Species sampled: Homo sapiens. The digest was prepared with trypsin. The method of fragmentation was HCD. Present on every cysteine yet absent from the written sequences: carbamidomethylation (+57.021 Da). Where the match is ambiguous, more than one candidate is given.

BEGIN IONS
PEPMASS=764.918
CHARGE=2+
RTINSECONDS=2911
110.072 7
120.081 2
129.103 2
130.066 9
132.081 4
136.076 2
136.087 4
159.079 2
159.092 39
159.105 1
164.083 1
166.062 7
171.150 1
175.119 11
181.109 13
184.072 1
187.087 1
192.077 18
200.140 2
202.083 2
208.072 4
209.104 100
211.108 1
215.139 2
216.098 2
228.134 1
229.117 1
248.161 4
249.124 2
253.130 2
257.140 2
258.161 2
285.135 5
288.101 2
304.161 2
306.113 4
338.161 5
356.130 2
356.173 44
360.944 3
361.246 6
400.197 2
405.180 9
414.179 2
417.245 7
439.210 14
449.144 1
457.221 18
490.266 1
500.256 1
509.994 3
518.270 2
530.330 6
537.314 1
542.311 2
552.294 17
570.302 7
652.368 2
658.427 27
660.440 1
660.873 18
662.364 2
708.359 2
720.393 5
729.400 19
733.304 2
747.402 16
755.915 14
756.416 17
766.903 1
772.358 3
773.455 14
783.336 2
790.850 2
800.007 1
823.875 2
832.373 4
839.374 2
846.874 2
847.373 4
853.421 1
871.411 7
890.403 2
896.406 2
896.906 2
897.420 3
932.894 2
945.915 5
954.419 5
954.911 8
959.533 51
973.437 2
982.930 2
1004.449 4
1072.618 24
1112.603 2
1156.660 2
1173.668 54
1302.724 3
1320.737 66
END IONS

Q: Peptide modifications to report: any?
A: No reportable modification.

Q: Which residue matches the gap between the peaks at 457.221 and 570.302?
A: The gap amounts to 113.081; the matching residue is leucine or isoleucine (L/I) at residue mass 113.084.

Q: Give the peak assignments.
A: y1 (175.119), y2 (304.161), y3 (417.245), y4 (530.330), y5 (658.427), y6 (773.455), y7 (959.533), y8 (1072.618), y9 (1173.668), y10 (1320.737), y10(2+) (660.873), y11(2+) (729.400), b2 (209.104), b3 (356.173), b4 (457.221), b5 (570.302), b7 (871.411), b8(2+) (500.256), y10-H2O (1302.724), y11-H2O(2+) (720.393), b3-H2O (338.161), b4-H2O (439.210), b5-H2O (552.294), a2 (181.109), a5 (542.311), precursor-H2O(2+) (755.915), internal TI (215.139), internal FT (249.124), internal HF-CO (257.140), internal HF (285.135), immonium H (110.072), immonium F (120.081), immonium W (159.092), precursor-H2O(2+)+i (756.416)

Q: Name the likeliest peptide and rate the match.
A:
1. AHFTIWDKLLER (confidence 99%)

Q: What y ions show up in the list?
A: y1, y2, y3, y4, y5, y6, y7, y8, y9, y10 and y11.

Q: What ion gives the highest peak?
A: That's b2 at m/z 209.104, in other words the first 2 residues (AH), charge 1+.